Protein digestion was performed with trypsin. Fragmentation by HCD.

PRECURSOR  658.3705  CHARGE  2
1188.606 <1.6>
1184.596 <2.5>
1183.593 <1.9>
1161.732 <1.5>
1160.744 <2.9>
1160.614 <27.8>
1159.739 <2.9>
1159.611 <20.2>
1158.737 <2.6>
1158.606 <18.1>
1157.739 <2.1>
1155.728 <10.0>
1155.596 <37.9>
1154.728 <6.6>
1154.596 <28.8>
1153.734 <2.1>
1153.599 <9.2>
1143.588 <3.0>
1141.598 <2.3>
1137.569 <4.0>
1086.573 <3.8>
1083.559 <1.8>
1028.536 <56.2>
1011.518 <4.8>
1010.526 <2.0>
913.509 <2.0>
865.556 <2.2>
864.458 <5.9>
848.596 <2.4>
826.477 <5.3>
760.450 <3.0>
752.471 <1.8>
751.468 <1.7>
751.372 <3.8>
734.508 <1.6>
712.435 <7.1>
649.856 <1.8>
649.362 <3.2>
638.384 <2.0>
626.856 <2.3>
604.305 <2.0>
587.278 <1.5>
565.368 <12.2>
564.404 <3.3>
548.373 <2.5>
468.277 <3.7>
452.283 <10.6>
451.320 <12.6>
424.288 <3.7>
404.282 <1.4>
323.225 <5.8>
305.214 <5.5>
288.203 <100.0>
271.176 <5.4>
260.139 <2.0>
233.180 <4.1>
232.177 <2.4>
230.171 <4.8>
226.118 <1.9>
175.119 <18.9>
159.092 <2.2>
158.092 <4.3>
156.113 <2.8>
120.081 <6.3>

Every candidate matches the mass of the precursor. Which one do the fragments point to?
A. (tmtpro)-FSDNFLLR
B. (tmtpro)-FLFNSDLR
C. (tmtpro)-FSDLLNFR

(tmtpro)-FLFNSDLR, listed as B.

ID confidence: almost certain
Marked peaks: 175.119 y(1); 288.203 y(2); 604.305 y(5); 751.372 y(6); 864.458 y(7); 452.283 b(1); 565.368 b(2); 712.435 b(3); 826.477 b(4); 913.509 b(5); 1028.536 b(6); 158.092 y(1)-NH3; 271.176 y(2)-NH3; 587.278 y(5)-NH3; 1010.526 b(6)-H2O; 1011.518 b(6)-NH3; 424.288 a(1); 649.362 prec-H2O 2+; 649.856 prec-NH3 2+; 120.081 imm. F; 305.214 whole tag